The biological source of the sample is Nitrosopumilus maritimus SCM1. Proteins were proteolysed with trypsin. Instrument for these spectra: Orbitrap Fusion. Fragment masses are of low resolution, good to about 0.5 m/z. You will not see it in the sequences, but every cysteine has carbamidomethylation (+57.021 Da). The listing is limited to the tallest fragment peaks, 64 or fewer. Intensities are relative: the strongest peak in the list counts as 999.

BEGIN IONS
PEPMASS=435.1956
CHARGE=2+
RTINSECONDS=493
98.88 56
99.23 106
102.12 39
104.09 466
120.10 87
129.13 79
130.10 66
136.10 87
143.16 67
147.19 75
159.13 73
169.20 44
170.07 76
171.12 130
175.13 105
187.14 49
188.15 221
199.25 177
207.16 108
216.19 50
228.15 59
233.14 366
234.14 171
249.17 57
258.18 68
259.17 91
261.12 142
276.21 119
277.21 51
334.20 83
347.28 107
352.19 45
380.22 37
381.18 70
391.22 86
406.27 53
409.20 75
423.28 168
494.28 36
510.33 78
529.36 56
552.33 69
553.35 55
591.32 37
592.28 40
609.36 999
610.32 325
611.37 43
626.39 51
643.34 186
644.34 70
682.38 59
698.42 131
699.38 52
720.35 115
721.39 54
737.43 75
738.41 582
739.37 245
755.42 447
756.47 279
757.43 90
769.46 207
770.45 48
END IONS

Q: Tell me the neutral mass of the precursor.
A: 868.377 Da, found by subtracting 1.00728 from the m/z and multiplying the difference by 2.

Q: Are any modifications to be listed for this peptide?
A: None to report.

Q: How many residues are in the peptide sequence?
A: It has 7 residues.

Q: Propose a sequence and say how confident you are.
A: MEGEFTR
Certainty: very strong

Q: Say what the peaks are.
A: 120.10 (imm F); 175.13 (y1); 233.14 (a2); 258.18 (y2-H2O); 259.17 (y2-NH3); 261.12 (b2); 276.21 (y2); 406.27 (y3-NH3); 423.28 (y3); 552.33 (y4); 591.32 (y5-H2O); 592.28 (y5-NH3); 609.36 (y5); 610.32 (y5 isotope); 720.35 (y6-H2O); 738.41 (y6); 739.37 (y6 isotope)

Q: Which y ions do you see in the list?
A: y1, y2, y3, y4, y5 and y6.